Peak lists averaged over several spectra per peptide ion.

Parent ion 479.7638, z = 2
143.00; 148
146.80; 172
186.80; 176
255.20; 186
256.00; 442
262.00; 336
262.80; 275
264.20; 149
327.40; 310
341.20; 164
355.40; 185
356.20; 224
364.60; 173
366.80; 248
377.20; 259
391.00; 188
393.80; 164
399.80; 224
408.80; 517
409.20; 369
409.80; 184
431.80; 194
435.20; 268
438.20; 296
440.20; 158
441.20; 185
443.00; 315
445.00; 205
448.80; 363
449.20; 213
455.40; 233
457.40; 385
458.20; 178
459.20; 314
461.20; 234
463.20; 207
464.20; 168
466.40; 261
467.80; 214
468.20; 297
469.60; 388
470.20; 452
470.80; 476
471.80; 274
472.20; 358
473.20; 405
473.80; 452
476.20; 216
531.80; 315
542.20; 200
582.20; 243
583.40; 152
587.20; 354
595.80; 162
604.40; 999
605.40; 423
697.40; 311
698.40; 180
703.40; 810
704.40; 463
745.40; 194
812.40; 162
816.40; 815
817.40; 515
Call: AALVQVDDK
Confidence: confident
Modified residues: none
Calculated mass: 957.5131 Da
Matched intensity: 39%
Assignments: 143.00 [b2+] | 256.00 [b3+] | 262.00 [y2+] | 355.40 [b4+] | 377.20 [y3+] | 408.80 [y7++] | 470.80 [precursor-H2O++] | 476.20 [y4+] | 582.20 [b6+] | 604.40 [y5+] | 605.40 [y5+ iso1] | 697.40 [b7+] | 698.40 [b7+ iso1] | 703.40 [y6+] | 704.40 [y6+ iso1] | 812.40 [b8+] | 816.40 [y7+] | 817.40 [y7+ iso1]

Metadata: Organism(s): Danio rerio. For these spectra the fragmentation method was CID. Low-resolution MS/MS; allow 0.5 m/z on fragment masses.